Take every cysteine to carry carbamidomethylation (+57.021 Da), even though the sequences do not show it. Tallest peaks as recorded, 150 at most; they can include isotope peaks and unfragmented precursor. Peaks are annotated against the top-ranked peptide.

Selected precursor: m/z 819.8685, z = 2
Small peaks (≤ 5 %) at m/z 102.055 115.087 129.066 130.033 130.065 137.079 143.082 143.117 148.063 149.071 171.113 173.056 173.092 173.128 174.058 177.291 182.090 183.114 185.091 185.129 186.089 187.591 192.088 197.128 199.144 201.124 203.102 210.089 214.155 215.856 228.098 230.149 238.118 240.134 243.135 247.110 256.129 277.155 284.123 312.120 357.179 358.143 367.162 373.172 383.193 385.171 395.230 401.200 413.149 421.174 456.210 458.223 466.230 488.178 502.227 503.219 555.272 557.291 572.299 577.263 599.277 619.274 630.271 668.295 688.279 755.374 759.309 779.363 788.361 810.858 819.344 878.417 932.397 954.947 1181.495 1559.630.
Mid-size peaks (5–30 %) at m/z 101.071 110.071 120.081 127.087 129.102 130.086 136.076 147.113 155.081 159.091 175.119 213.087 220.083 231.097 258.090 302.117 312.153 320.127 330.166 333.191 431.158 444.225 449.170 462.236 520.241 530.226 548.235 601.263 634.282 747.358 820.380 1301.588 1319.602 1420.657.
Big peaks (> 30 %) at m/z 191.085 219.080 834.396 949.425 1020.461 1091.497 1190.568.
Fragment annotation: [(147.113, "y1"), (333.191, "y2"), (462.236, "y3"), (577.263, "y4"), (634.282, "y5"), (834.396, "y7"), (949.425, "y8"), (1020.461, "y9"), (1091.497, "y10"), (1190.568, "y11"), (1319.602, "y12"), (1420.657, "y13"), (219.080, "b2"), (320.127, "b3"), (449.170, "b4"), (548.235, "b5"), (619.274, "b6"), (129.102, "y1-H2O"), (130.086, "y1-NH3"), (444.225, "y3-H2O"), (932.397, "y8-NH3"), (1301.588, "y12-H2O"), (155.081, "b2-CH4SO"), (256.129, "b3-CH4SO"), (302.117, "b3-H2O"), (385.171, "b4-CH4SO"), (431.158, "b4-H2O"), (530.226, "b5-H2O"), (555.272, "b6-CH4SO"), (601.263, "b6-H2O"), (191.085, "a2"), (421.174, "a4"), (520.241, "a5"), (810.858, "prec-H2O^2"), (115.087, "internal AA-CO"), (143.082, "internal AA"), (143.117, "internal VA-CO"), (171.113, "internal VA"), (173.056, "internal GD"), (173.092, "internal AT"), (173.128, "internal SL-CO"), (183.114, "internal SL-H2O"), (201.124, "internal SL"), (203.102, "internal TE-CO"), (213.087, "internal TE-H2O"), (231.097, "internal TE"), (312.153, "internal TEV-H2O"), (330.166, "internal TEV"), (357.179, "internal VAAD"), (373.172, "internal DSLG"), (401.200, "internal ATEV"), (488.178, "internal GDEW"), (102.055, "imm(E)"), (159.091, "imm(W)"), (192.088, "a2 13C"), (220.083, "b2 13C")]
Best candidate: M[+15.9949]ATEVAADSLGDEWK (prob. 0.99)
Molecular formula: C69H107N17O27S | Monoisotopic mass: 1637.7243 Da | Bond coverage: 12 of 14 | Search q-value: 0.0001 | Neutral mass: 1637.722 Da | Order not fixed by the main ion series: M1-A2, S9-L10

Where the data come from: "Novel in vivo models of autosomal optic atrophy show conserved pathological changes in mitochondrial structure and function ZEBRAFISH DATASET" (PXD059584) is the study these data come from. Organism(s): Danio rerio. The protein sample was treated with trypsin for digestion. MS used: Q Exactive. Processing: isotope clusters collapsed and converted to charge 1; other peaks left as measured.